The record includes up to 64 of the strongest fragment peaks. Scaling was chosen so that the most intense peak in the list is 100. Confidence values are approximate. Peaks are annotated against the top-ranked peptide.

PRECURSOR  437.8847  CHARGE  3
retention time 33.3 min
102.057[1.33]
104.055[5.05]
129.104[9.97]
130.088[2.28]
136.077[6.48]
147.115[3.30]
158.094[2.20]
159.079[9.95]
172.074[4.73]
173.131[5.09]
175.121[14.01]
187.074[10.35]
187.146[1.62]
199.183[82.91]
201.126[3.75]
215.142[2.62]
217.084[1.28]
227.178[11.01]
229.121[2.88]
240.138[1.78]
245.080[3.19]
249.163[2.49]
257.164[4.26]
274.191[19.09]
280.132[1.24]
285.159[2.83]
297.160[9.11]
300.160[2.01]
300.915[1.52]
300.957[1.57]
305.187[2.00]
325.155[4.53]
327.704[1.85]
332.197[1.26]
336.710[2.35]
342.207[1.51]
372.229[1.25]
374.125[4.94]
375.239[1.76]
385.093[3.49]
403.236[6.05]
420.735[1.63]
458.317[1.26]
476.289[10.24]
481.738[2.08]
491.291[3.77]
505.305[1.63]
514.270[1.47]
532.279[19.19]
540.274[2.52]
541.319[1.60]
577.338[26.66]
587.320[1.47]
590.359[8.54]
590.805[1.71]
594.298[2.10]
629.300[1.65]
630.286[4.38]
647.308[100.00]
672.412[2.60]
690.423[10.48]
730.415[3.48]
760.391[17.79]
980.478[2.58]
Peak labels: {"147.115": "y1 +K", "332.197": "y3 +NA", "594.298": "y5 +FD", "980.478": "y8 +EEK", "540.274": "y9++ +V", "590.805": "y10++ +T", "129.104": "y1-H2O", "130.088": "y1-NH3", "201.126": "y2-NH3", "481.738": "y8-H2O++", "102.057": "imm E", "104.055": "imm M"}
Putative peptide: MTVEEKFDNAK
Estimated probability: 0.90
Mods: none; Calculated monoisotopic mass: 1310.6177 Da; Error: +11.1 ppm; Intensity explained: 8%; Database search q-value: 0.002; Precursor neutral mass: 1310.632 Da; Stretches of unproven order: E4-K6, F7-D8, N9-A10
Further peaks fit a co-eluting peptide: LIDEEVR, charge 2, m/z 437.24; its peaks: y1 175.121, b2 227.178, y2 274.191, b3 342.207, y3 403.236, y4 532.279, y5 647.308, y6 760.391

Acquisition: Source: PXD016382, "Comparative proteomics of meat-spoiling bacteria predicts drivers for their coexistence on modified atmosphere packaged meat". Experimental condition: material: bacterial cells; medium: meat simulation medium; time: exponential growth phase. Peptides were produced with trypsin as the protease. Instrument: Q Exactive HF-X, HCD.